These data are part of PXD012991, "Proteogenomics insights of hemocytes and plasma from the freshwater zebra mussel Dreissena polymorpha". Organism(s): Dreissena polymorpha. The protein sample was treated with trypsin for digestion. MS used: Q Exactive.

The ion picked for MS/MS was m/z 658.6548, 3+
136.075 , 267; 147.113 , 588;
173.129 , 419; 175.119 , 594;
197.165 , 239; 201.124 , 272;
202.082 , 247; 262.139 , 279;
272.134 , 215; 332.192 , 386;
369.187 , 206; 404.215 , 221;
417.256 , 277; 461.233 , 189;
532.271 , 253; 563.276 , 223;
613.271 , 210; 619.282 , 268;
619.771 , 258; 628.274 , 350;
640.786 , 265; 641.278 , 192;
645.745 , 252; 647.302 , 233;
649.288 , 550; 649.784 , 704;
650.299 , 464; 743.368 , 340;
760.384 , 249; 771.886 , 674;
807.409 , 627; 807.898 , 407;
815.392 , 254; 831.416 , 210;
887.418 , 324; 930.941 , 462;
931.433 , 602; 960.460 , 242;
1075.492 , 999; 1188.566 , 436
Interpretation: ISC(cam)AGPQTYREHLEGQK 99%
Calculated monoisotopic mass: 1972.9425 Da
Precursor error: +0.0 ppm
Intensity explained: 31%
Protein: DZF domain-containing protein (DPMN_110979, A0A9D4QNK2)
Protein's organism: Dreissena polymorpha
Measured neutral mass: 1972.943 Da
Order not fixed by the main ion series: P6-L13, G15-Q16
Fragment assignments:
* 147.113 = y1 +K
* 332.192 = y3 +GQ
* 461.233 = y4 +E
* 743.368 = y12^2+
* 771.886 = y13^2+ +G
* 807.409 = y14^2+ +A
* 887.418 = y15^2+ +C(cam)
* 930.941 = y16^2+ +S
* 201.124 = b2 +IS
* 173.129 = a2
* 136.075 = immonium Y